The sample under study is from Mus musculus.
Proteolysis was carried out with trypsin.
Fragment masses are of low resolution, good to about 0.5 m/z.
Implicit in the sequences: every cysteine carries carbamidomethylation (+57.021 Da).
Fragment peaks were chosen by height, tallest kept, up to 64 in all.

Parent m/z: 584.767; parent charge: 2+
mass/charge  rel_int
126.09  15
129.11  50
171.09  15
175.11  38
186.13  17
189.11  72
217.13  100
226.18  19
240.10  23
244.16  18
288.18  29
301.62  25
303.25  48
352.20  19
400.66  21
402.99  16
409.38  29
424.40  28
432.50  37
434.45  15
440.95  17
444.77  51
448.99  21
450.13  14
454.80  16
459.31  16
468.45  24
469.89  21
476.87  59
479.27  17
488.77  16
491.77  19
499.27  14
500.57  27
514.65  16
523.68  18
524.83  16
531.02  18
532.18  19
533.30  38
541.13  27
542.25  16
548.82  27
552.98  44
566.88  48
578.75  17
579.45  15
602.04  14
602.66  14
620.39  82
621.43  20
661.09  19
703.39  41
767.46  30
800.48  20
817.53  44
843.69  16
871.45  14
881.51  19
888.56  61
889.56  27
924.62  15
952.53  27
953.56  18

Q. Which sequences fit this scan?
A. SEANM(+15.99)STEKR (very high, 99%)

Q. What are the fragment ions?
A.
y1 175.11
y2 303.25
y4 533.30
y5 620.39
y6 767.46
y7 881.51
y8 952.53
y8(2+) 476.87
b2 217.13
b3 288.18
b5-NH3 532.18
a2 189.11
y3 or y7-H2O(2+) 432.50
y5 M+1 621.43
y8 M+1 953.56

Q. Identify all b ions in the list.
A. b2 and b3.

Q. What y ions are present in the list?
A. y1, y2, y4, y5, y6, y7 and y8.

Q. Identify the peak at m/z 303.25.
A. The peak at m/z 303.25 is y2: the last 2 residues (KR), charge 1+.